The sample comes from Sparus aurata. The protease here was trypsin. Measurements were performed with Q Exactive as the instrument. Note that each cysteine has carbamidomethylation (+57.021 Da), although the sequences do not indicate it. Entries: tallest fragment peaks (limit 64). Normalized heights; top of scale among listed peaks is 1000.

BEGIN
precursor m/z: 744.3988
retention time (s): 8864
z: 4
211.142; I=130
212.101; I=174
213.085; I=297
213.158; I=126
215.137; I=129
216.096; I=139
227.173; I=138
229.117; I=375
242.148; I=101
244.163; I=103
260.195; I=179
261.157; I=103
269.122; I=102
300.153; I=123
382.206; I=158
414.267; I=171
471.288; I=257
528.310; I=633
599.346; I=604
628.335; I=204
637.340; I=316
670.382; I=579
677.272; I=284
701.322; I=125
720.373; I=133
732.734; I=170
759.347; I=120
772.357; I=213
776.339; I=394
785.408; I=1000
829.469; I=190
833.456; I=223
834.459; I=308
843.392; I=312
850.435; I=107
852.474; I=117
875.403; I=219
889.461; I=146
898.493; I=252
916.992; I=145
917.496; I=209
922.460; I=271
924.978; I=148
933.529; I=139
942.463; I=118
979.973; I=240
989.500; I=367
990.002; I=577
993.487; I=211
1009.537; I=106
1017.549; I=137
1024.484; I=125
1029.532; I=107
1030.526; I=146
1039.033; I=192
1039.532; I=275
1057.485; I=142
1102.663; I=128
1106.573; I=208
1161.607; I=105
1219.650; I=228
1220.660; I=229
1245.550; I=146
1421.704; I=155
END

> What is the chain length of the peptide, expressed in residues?
29 amino acid residues.

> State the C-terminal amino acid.
Lysine, i.e. K.

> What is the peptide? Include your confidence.
1. GVQGAHGLLCLLSDKIDAEVLDAAGPNLK, firm, 99%

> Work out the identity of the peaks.
- y2, 260.195
- internal GPN, 269.122
- internal IDA, 300.153
- internal GPNL, 382.206
- y4, 471.288
- y5, 528.310
- y6, 599.346
- y7, 670.382
- b8, 720.373
- y8, 785.408
- b9, 833.456
- b17 2+, 889.461
- y9, 898.493
- b18 2+, 924.978
- b19 2+, 989.500
- b19 2+ M+1, 990.002
- b10, 993.487
- b20-NH3 2+, 1030.526
- b20 2+, 1039.033
- b20 2+ M+1, 1039.532
- b11, 1106.573
- b12, 1219.650
- b12 M+1, 1220.660
- b14, 1421.704